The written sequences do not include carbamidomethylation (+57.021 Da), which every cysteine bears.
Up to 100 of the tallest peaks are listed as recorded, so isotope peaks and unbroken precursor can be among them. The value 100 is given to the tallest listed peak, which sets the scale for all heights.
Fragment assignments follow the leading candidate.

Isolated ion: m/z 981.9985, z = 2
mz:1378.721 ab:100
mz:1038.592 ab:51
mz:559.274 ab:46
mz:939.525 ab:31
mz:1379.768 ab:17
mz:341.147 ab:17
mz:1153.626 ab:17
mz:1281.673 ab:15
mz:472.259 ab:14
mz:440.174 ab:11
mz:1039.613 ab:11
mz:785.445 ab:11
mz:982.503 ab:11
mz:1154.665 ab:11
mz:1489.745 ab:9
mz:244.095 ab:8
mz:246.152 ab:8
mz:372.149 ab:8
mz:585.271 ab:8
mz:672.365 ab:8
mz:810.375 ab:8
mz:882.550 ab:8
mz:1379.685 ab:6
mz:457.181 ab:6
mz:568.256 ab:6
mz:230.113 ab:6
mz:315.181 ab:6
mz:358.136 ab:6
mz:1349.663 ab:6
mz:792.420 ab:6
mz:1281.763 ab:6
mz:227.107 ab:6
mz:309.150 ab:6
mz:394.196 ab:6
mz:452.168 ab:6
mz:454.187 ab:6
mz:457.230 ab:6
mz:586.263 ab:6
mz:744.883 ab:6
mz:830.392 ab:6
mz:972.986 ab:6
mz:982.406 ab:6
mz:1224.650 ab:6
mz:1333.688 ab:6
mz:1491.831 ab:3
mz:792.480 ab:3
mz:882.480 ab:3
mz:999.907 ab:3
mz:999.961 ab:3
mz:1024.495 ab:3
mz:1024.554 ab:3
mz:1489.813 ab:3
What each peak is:
y2	246.15
int. DQP	341.15
int. NAGD	358.14
int. AGDQ	372.15
b5-NH3	440.17
y4	472.26
y5	559.27
b6	585.27
y6	672.37
y15-H2O^2+	744.88
y7	785.45
b9	810.38
y9	939.53
parent-H2O^2+	972.99
y10	1038.59
y11	1153.63
y12	1224.65
y13	1281.67
y14	1378.72
y15-NH3	1489.75
Putative peptide: VNAGDQPGADVGPLISPEAR - almost certain
PTMs: none | Chemical formula: C83H135N25O30 | Precursor error: +0.9 ppm | Intensity explained: 67% | Order not shown by the fragments: V1-Q6, G12-P13, P17-E18, A19-R20

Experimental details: The sample derives from Oncorhynchus mykiss. Sample conditions: material: posterior intestinal mucosa; treatment: Yersinia ruckeri biotype 1 (CSF007-82) bath exposure; time: 3 days post exposure; extract: FASP tryptic digest. Proteolysis was carried out with trypsin. Mass spectrometer used: TripleTOF 5600.